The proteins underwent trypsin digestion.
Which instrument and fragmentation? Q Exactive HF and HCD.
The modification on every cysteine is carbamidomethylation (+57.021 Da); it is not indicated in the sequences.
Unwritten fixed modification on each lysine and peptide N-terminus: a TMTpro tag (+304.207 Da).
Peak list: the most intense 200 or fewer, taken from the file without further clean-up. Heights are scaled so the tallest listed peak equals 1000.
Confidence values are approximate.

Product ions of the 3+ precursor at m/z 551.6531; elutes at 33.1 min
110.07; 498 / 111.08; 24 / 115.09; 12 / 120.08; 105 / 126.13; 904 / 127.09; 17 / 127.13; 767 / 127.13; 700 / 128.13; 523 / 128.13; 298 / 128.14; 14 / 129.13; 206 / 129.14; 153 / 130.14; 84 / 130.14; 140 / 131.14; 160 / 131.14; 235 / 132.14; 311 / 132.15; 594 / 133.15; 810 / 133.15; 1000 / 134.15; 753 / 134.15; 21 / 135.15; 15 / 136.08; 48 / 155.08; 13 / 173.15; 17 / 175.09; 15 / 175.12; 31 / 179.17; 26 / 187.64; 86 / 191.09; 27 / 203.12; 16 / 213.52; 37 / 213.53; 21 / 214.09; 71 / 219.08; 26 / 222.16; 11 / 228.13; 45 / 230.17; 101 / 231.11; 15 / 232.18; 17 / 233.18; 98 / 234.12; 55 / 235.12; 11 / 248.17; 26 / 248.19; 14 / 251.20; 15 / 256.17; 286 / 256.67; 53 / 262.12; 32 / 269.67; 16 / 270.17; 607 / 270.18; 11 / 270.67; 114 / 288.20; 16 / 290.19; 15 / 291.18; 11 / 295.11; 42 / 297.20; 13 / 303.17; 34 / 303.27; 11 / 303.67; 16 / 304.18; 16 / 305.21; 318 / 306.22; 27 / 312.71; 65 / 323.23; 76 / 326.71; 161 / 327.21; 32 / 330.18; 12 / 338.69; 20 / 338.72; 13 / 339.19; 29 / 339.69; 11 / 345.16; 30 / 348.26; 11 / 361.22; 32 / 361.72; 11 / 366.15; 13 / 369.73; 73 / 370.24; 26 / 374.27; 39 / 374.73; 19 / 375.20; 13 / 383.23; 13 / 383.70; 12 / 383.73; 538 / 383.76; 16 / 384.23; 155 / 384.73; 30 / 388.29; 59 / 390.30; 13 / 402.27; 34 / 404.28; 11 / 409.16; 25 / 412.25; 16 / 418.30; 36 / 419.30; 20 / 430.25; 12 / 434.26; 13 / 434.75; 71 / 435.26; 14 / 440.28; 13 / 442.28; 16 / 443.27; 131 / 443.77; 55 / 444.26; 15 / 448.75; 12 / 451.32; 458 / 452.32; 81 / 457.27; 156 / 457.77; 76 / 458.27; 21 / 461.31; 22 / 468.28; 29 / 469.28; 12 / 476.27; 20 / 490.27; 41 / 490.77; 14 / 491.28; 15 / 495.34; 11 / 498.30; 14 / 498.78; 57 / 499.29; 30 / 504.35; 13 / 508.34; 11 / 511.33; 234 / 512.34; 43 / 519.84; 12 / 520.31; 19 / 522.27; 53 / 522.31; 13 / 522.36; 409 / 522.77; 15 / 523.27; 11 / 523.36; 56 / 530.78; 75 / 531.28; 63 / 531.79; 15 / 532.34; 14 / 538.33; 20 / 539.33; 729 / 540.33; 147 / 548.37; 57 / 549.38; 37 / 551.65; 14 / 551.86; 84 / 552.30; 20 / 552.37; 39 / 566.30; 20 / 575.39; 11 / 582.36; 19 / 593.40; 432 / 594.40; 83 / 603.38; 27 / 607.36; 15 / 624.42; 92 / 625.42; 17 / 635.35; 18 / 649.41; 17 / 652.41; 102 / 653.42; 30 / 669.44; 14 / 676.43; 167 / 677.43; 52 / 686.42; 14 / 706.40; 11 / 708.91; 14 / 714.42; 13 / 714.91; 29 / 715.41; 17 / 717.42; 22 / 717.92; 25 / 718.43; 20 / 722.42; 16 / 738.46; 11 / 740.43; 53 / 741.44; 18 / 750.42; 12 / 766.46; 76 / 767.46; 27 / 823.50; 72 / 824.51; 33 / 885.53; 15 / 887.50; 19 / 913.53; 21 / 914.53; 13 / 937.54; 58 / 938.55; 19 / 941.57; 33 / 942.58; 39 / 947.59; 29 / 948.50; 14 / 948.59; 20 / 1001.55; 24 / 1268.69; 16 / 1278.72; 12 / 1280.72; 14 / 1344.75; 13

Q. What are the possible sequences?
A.
  PHINFM[Oxidation]AAK, 99%

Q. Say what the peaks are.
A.
ion	m/z
imm(H)	110.07
imm(H) M+1	111.08
imm(F)	120.08
reporter	126.13
reporter	127.13
reporter	127.13
reporter	128.13
reporter	128.13
reporter	128.14
reporter	129.13
reporter	129.14
reporter	130.14
reporter	130.14
reporter	131.14
reporter	131.14
reporter	132.14
reporter	132.15
reporter	133.15
reporter	133.15
reporter	134.15
reporter	134.15
reporter	135.15
internal-M[Oxidation]A-CO	191.09
internal-M[Oxidation]A	219.08
internal-IN	228.13
internal-NF-CO	234.12
internal-NF	262.12
b2 2+	270.17
b2 2+ M+1	270.67
internal-FM[Oxidation]	295.11
y3 2+	297.20
intact tag	305.21
intact tag M+1	306.22
b3 2+	326.71
b3 2+ M+1	327.21
internal-FM[Oxidation]A	366.15
a1	374.27
b4-H2O 2+	374.73
internal-INF	375.20
b4 2+	383.73
b4 2+ M+1	384.23
b4 2+ M+2	384.73
b1	402.27
internal-NFM[Oxidation]	409.16
b5-NH3 2+	448.75
y1	451.32
y1 M+1	452.32
b5 2+	457.27
b5 2+ M+1	457.77
b5 2+ M+2	458.27
y2-H2O	504.35
a2	511.33
a2 M+1	512.34
b6-NH3 2+	522.27
y2	522.36
b6-NH3 2+ M+1	522.77
b6-NH3 2+ M+2	523.27
y2 M+1	523.36
b6 2+	530.78
b6 2+ M+1	531.28
b6 2+ M+2	531.79
b2	539.33
b2 M+1	540.33
parent 3+	551.65
b7 2+	566.30
y3-H2O	575.39
y3	593.40
y3 M+1	594.40
a3	624.42
a3 M+1	625.42
b3	652.41
b3 M+1	653.42
y4-CH4SO	676.43
y4-CH4SO M+1	677.43
y4-H2O	722.42
a4	738.46
y4	740.43
y4 M+1	741.44
b4	766.46
b4 M+1	767.46
y5-CH4SO	823.50
y5-CH4SO M+1	824.51
a5	885.53
y5	887.50
b5	913.53
b5 M+1	914.53
y6-CH4SO	937.54
y6-CH4SO M+1	938.55
y6	1001.55

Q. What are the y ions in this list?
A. y1, y2, y3, y4, y5 and y6.

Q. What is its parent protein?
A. Insulin-degrading enzyme (IDE, P14735), residues 1010 to 1018.

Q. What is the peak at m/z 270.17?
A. The peak at m/z 270.17 comes from b2 2+, that is, the first 2 residues (PH), charge 2+.

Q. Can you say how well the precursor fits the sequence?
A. Computed m/z 551.6528, giving +0.6 ppm error.